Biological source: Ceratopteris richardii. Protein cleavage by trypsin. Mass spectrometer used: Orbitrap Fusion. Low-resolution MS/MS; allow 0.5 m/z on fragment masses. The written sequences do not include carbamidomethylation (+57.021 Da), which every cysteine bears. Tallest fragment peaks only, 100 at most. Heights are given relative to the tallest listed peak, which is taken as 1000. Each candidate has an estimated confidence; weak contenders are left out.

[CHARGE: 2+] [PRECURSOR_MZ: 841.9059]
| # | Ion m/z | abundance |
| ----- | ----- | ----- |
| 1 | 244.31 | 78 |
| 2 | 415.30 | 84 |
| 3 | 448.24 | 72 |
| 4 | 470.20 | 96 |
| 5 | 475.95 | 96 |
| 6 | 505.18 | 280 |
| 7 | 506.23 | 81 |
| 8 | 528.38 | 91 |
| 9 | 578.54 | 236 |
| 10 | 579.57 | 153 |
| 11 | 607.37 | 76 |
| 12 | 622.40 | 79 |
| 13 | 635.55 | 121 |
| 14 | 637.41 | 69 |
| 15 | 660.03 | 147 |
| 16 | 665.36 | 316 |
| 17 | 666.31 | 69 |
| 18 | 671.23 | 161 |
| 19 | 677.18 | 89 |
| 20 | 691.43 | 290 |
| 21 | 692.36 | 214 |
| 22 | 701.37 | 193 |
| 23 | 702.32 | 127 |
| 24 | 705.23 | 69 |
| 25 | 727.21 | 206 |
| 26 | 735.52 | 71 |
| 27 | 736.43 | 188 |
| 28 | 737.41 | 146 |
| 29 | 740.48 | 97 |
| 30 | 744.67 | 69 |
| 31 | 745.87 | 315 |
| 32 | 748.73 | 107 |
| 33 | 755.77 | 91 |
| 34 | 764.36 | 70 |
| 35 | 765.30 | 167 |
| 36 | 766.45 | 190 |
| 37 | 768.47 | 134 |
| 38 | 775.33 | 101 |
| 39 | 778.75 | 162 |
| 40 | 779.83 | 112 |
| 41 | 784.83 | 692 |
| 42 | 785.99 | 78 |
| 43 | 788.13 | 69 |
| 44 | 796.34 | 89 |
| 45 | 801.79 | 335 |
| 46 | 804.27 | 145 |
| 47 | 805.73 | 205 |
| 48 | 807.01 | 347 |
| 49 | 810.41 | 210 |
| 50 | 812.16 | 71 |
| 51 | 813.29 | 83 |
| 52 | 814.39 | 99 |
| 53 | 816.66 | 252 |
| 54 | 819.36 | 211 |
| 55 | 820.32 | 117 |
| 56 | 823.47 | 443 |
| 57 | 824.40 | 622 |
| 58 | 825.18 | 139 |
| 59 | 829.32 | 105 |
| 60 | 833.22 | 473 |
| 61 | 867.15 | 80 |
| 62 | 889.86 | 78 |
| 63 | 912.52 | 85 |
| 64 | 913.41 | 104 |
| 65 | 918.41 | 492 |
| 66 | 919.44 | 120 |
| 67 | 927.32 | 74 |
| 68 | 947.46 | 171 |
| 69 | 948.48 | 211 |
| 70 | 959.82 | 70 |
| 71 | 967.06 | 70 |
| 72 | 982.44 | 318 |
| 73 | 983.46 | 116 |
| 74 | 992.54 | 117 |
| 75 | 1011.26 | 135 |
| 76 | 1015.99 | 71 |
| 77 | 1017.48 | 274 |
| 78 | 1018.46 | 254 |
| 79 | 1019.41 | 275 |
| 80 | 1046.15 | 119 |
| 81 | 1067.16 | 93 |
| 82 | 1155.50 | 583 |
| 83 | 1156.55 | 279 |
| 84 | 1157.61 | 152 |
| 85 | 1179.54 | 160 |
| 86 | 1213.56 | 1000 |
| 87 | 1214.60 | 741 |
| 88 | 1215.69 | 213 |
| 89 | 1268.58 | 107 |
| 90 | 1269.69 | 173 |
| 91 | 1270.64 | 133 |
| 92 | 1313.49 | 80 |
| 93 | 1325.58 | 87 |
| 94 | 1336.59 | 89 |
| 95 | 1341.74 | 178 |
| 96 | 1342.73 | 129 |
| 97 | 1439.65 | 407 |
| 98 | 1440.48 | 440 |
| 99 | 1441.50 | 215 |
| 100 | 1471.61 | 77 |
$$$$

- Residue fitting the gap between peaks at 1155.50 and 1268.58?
  Peak-to-peak difference 113.08; matches leucine or isoleucine (L/I), residue mass 113.08.

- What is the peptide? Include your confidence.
  DGEIIHAMDTQEVPK (very high, 99%)

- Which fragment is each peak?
  244.31 y2
415.30 b4
528.38 b5
578.54 y10²⁺
637.41 a6
665.36 b6
666.31 b6 iso1
691.43 y12²⁺
701.37 y6
736.43 b7
784.83 y14²⁺
833.22 parent-H2O²⁺
947.46 y8
982.44 b9
983.46 b9 iso1
1018.46 y9
1155.50 y10
1156.55 y10 iso1
1268.58 y11
1439.65 b13
1440.48 b13 iso1